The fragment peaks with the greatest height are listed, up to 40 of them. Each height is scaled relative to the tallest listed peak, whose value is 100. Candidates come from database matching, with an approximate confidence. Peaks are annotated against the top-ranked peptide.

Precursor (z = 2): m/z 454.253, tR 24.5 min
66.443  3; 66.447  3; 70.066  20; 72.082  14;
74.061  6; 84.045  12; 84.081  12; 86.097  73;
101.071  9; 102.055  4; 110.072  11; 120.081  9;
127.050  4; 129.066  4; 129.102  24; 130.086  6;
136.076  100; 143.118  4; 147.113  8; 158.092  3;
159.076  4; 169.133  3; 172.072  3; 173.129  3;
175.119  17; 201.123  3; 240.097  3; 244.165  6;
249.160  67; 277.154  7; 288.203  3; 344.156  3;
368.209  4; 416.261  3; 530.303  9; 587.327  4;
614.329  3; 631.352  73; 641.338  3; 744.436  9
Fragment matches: 175.119 (y1), 288.203 (y2), 416.261 (y3), 530.303 (y4), 631.352 (y5), 744.436 (y6), 277.154 (b2), 158.092 (y1-NH3), 614.329 (y5-NH3), 249.160 (a2), 344.156 (int TNQ), 74.061 (immonium T), 84.045 (immonium Q-NH3), 86.097 (immonium L/I), 101.071 (immonium Q), 136.076 (immonium Y)
Best candidate: YITNQLR
Confidence: 99%
PTMs: none; Formula: C40H66N12O12; Theoretical neutral mass: 906.4923 Da; Intensity explained: 71%; Bond coverage: 6 of 6; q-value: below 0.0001; Protein match: GTPase Der (der, Q1D5X5); Protein positions: 419-425; Neutral mass: 906.491 Da; Order taken from the database: none

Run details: The sample was prepared from Myxococcus xanthus DK 1622. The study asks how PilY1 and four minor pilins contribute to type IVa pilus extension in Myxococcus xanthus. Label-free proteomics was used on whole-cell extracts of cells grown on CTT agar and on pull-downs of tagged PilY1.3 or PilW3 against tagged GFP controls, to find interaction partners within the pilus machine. Protease used: trypsin. Instrument for these spectra: Q Exactive.